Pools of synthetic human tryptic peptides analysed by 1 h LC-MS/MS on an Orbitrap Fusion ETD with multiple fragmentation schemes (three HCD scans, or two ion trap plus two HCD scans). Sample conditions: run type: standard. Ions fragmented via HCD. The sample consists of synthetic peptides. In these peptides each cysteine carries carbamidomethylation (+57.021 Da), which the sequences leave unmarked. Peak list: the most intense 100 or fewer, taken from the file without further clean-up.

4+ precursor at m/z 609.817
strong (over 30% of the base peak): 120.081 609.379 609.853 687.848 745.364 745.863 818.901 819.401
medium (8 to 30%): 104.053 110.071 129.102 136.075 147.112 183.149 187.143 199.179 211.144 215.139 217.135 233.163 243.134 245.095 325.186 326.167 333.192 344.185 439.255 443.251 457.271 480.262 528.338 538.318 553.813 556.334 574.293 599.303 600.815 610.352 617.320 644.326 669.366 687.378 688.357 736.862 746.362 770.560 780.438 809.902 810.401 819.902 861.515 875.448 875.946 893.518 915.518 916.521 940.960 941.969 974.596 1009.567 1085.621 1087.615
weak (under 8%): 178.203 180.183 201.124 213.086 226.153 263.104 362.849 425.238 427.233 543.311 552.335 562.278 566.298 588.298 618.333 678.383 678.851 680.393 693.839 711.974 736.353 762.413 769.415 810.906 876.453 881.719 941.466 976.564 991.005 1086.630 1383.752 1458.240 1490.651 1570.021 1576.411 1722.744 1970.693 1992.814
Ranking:
#1 IETIVMIFDCEGLGLKHFWK (0.99)
PTMs: only the fixed ones; Elemental formula: C114H174N26O29S2; Share of listed intensity explained: 62%
Labelled peaks:
| m/z | ion |
|---|---|
| 147.11 | y1 |
| 333.19 | y2 |
| 480.26 | y3 |
| 617.32 | y4 |
| 915.52 | y7 |
| 1085.62 | y9 |
| 543.31 | y9 2+ |
| 687.85 | y11 2+ |
| 745.36 | y12 2+ |
| 818.90 | y13 2+ |
| 875.45 | y14 2+ |
| 940.96 | y15 2+ |
| 243.13 | b2 |
| 344.19 | b3 |
| 457.27 | b4 |
| 556.33 | b5 |
| 687.38 | b6 |
| 129.10 | y1-H2O |
| 678.85 | y11-H2O 2+ |
| 736.35 | y12-H2O 2+ |
| 736.86 | y12-NH3 2+ |
| 809.90 | y13-H2O 2+ |
| 326.17 | b3-H2O |
| 439.26 | b4-H2O |
| 538.32 | b5-H2O |
| 669.37 | b6-H2O |
| 215.14 | a2 |
| 528.34 | a5 |
| 263.10 | internal FD |
| 443.25 | internal ETIV |
| 104.05 | M immonium |
| 110.07 | H immonium |
| 120.08 | F immonium |
| 745.86 | y12 2+ iso1 |
| 746.36 | y12 2+ iso2 |
| 810.40 | y13-H2O 2+ iso1 |
| 810.91 | y13-H2O 2+ iso2 |
| 819.40 | y13 2+ iso1 |
| 819.90 | y13 2+ iso2 |
| 875.95 | y14 2+ iso1 |
| 876.45 | y14 2+ iso2 |
| 916.52 | y7 iso1 |
| 941.47 | y15 2+ iso1 |
| 941.97 | y15 2+ iso2 |
| 1086.63 | y9 iso1 |